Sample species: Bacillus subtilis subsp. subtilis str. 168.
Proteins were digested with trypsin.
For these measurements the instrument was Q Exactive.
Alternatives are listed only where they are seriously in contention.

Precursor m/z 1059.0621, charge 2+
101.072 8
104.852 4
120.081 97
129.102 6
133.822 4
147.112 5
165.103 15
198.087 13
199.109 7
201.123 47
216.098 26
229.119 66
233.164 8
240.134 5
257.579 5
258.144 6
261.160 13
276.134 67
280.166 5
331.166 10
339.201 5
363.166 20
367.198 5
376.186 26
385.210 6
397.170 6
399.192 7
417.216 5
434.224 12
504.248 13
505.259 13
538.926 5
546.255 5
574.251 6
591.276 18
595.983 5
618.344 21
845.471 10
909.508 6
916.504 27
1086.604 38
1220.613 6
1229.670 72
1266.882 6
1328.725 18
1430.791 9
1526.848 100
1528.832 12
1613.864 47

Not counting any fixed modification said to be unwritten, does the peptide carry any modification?
Yes: methylation on E9.

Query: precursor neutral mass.
Mass (neutral) 2116.110 Da, computed as (m/z − 1.00728) × 2.

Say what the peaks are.
101.072: imm Q, 120.081: imm F, 129.102: y1-H2O, 147.112: y1, 198.087: int QS-H2O, 199.109: int PT, 201.123: a2, 216.098: int QS, 229.119: b2, 233.164: int LF-CO, 258.144: y2-H2O, 261.160: int LF, 276.134: int FQ, 363.166: int FQS, 376.186: b3, 385.210: int SPTV, 434.224: y4, 504.248: b4, 505.259: y5, 574.251: b5-NH3, 591.276: b5, 618.344: y6, 845.471: y8, 916.504: y9, 1086.604: y11, 1229.670: y12, 1328.725: y13, 1526.848: y15, 1613.864: y16

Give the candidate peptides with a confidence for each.
DLFQSPTVE(me)GLAQVIASAEK (90%)

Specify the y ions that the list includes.
y1, y4, y5, y6, y8, y9, y11, y12, y13, y15 and y16.

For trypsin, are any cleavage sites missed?
None.

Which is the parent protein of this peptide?
Surfactin synthase subunit 1 (srfAA, P27206), residues 2067 to 2086.

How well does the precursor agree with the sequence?
The theoretical value, m/z 1059.0599, yields a relative error of +2.1 ppm.